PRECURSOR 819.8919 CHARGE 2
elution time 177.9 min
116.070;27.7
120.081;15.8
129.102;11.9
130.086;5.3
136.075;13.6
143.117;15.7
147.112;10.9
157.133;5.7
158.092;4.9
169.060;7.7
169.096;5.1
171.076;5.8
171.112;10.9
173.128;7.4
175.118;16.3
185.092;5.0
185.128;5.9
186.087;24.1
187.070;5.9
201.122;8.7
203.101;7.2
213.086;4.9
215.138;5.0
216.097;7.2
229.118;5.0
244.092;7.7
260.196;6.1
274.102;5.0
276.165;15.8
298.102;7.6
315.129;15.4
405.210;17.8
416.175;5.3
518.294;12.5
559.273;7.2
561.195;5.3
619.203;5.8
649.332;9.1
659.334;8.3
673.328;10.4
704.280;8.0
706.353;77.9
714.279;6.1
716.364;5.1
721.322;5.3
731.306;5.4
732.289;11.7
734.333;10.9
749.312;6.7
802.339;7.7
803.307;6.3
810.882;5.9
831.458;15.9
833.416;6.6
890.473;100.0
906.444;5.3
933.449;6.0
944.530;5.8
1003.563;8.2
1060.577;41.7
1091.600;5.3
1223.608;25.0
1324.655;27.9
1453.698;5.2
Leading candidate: ANETM[+31.9898]GIALGMIETR
Reliability: 0.90
Also possible: n/a
Mods: dioxidation on M5 | Theoretical neutral mass: 1637.7753 Da | Precursor mass error: -3.7 ppm | Share of listed intensity explained: 66% | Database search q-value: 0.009
Peak assignments:
116.070;27.7 ?
120.081;15.8 ?
129.102;11.9 ?
130.086;5.3 ?
136.075;13.6 ?
143.117;15.7 int(GI-CO)
147.112;10.9 ?
157.133;5.7 int(IA-CO)
158.092;4.9 a(2)
169.060;7.7 b(2)-NH3
169.096;5.1 ?
171.076;5.8 ?
171.112;10.9 int(GI)
173.128;7.4 ?
175.118;16.3 y(1)
185.092;5.0 ?
185.128;5.9 int(IA)
186.087;24.1 b(2)
187.070;5.9 ?
201.122;8.7 ?
203.101;7.2 ?
213.086;4.9 ?
215.138;5.0 ?
216.097;7.2 int(NE-CO)
229.118;5.0 ?
244.092;7.7 int(NE)
260.196;6.1 ?
274.102;5.0 ?
276.165;15.8 y(2)
298.102;7.6 b(3)-NH3
315.129;15.4 b(3)
405.210;17.8 y(3)
416.175;5.3 b(4)
518.294;12.5 y(4)
559.273;7.2 ?
561.195;5.3 b(5)-H2O
619.203;5.8 b(6)-NH3
649.332;9.1 y(5)
659.334;8.3 ?
673.328;10.4 ?
704.280;8.0 ?
706.353;77.9 y(6)
714.279;6.1 ?
716.364;5.1 ?
721.322;5.3 ?
731.306;5.4 b(7)-H2O
732.289;11.7 b(7)-NH3
734.333;10.9 ?
749.312;6.7 b(7)
802.339;7.7 b(8)-H2O
803.307;6.3 ?
810.882;5.9 parent-H2O^2+
831.458;15.9 ?
833.416;6.6 ?
890.473;100.0 y(8)
906.444;5.3 ?
933.449;6.0 ?
944.530;5.8 ?
1003.563;8.2 y(9)
1060.577;41.7 y(10)
1091.600;5.3 ?
1223.608;25.0 y(11)
1324.655;27.9 y(12)
1453.698;5.2 y(13)

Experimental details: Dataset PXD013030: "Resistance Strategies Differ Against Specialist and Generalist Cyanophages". Experimental condition: organism: Synechococcus; treatment: cyanophage infection. Digestion protease: trypsin. Instrument: Q Exactive, HCD.